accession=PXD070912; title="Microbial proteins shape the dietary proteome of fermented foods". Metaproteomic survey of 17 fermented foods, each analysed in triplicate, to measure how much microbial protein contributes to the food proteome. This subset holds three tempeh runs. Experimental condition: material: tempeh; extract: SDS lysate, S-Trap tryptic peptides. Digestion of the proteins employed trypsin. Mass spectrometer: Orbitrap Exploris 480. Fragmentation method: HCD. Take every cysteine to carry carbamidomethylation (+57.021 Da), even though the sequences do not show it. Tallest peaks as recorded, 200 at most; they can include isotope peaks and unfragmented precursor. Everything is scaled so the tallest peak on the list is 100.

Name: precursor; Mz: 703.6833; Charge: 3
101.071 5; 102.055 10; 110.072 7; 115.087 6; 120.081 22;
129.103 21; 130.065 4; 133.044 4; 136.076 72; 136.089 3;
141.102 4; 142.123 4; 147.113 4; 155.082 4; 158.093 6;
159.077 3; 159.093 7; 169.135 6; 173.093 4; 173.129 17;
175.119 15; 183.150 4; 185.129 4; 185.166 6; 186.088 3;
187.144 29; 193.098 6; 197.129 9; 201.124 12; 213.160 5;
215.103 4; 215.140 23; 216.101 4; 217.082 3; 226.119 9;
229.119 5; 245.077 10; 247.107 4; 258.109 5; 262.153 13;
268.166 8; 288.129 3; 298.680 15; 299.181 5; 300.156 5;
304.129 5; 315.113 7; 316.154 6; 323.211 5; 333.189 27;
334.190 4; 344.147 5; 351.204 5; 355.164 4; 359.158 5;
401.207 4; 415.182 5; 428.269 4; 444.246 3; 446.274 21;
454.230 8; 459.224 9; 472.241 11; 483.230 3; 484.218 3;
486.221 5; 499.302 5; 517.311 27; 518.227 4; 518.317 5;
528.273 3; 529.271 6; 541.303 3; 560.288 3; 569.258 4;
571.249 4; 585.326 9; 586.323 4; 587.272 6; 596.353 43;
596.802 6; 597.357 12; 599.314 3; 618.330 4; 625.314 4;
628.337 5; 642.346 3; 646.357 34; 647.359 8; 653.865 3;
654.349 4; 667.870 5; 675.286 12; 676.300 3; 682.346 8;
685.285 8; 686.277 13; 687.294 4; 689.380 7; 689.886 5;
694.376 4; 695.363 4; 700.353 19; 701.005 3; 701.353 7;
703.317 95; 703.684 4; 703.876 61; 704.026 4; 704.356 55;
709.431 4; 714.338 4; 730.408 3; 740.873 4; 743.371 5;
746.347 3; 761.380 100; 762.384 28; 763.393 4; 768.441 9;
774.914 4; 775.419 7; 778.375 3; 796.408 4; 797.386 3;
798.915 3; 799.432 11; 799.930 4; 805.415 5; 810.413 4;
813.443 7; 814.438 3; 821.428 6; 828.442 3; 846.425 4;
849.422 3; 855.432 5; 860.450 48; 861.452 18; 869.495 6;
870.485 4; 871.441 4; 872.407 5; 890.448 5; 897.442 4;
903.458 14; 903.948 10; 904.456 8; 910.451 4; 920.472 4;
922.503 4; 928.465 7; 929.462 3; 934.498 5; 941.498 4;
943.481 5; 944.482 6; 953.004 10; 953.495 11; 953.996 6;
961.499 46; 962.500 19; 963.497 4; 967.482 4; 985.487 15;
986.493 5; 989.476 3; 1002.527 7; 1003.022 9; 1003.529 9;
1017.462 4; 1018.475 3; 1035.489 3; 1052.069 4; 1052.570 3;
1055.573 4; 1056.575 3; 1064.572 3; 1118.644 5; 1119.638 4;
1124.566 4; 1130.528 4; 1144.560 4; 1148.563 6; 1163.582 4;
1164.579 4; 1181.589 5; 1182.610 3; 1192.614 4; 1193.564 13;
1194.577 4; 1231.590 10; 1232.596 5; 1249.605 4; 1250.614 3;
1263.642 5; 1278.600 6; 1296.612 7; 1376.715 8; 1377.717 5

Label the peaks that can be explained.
[(761.380, "y7"), (136.076, "Y immonium"), (860.450, "y8"), (961.499, "y9"), (646.357, "y6"), (187.144, "a2"), (762.384, "y7 M+1"), (517.311, "y5"), (333.189, "y3"), (215.140, "b2"), (446.274, "y4"), (962.500, "y9 M+1"), (700.353, "b7"), (861.452, "y8 M+1"), (173.129, "int TV-CO"), (985.487, "b10"), (175.119, "y1"), (262.153, "y2"), (201.124, "int TV"), (472.241, "b5"), (1231.590, "b12-H2O"), (102.055, "E immonium"), (245.077, "int DE"), (197.129, "b2-H2O"), (585.326, "b6"), (454.230, "b5-H2O"), (647.359, "y6 M+1"), (268.166, "b3-H2O"), (682.346, "b7-H2O"), (1296.612, "y12"), (928.465, "b9"), (701.353, "b7 M+1"), (813.443, "b8"), (1278.600, "y12-H2O"), (158.093, "y1-NH3"), (316.154, "int TVD"), (944.482, "y9-H2O M+1"), (229.119, "int LD"), (300.156, "int DAL"), (499.302, "y5-H2O"), (1232.596, "b12-H2O M+1"), (628.337, "y6-H2O"), (743.371, "y7-H2O"), (986.493, "b10 M+1"), (1181.589, "y11"), (415.182, "int DALD"), (359.158, "int TADA"), (258.109, "int ADA"), (943.481, "y9-H2O"), (518.317, "y5 M+1"), (344.147, "int DLD"), (334.190, "y3 M+1"), (1124.566, "y10"), (185.129, "int AL"), (1164.579, "y11-H2O M+1"), (401.207, "b4"), (155.082, "int TA-H2O"), (1163.582, "y11-H2O"), (173.093, "int TA"), (910.451, "b9-H2O"), (967.482, "b10-H2O"), (963.497, "y9 M+2"), (763.393, "y7 M+2"), (215.103, "int VD"), (1249.605, "b12"), (703.684, "precursor+++"), (1250.614, "b12 M+1"), (159.077, "int AS"), (929.462, "b9 M+1"), (217.082, "int DE-CO"), (444.246, "a5"), (989.476, "y19-H2O++")]

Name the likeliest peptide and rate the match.
ITADALDLDGYTVDEALASR (0.99)